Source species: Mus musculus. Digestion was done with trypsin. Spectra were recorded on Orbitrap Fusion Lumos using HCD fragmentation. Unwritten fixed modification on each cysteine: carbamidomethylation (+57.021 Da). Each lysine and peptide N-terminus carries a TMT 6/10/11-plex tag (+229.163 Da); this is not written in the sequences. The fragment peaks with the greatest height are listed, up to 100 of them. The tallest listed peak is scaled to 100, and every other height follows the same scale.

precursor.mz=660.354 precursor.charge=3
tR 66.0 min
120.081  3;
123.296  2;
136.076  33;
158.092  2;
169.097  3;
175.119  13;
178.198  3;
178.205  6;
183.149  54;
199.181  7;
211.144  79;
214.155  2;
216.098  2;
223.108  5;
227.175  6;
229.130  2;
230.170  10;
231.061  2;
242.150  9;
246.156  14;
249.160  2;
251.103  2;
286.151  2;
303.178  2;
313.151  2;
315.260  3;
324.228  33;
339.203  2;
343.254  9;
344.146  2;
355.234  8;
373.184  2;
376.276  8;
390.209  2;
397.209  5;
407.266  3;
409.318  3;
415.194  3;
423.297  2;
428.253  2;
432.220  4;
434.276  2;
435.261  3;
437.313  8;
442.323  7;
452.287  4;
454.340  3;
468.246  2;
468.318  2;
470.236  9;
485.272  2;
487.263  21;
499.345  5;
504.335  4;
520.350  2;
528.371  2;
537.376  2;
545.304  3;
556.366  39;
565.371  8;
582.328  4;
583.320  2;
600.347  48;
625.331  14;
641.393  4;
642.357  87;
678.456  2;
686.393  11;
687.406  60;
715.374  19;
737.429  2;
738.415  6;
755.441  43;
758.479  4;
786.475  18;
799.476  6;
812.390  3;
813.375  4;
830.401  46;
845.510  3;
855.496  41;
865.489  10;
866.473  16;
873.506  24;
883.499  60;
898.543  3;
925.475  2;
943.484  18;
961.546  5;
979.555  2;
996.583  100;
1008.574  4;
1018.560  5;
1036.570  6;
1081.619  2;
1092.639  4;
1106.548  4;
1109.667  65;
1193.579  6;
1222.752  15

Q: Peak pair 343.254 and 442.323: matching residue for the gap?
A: The distance between the peaks is 99.069, which fits the residue mass of valine (V), 99.068.

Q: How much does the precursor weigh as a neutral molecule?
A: Evaluating 3 × (m/z − 1.00728) gives 1978.040 Da.

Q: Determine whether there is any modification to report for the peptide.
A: Yes - deamidation on N10.

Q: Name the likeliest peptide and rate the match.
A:
- LVGGMVSYLN[+0.9840]DLPSQR, 0.99

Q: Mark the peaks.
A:
175.119 y1
303.178 y2
390.209 y3
487.263 y4
600.347 y5
715.374 y6
830.401 y7
943.484 y8
1106.548 y9
1193.579 y10
343.254 b1
442.323 b2
499.345 b3
556.366 b4
687.406 b5
786.475 b6
873.506 b7
1036.570 b8
158.092 y1-NH3
286.151 y2-NH3
373.184 y3-NH3
470.236 y4-NH3
583.320 y5-NH3
812.390 y7-H2O
813.375 y7-NH3
925.475 y8-H2O
855.496 b7-H2O
1018.560 b8-H2O
315.260 a1
528.371 a4
758.479 a6
845.510 a7
1008.574 a8
313.151 int. PSQ
344.146 int. LN[+0.9840]D
136.076 Imm-Y
230.170 intact tag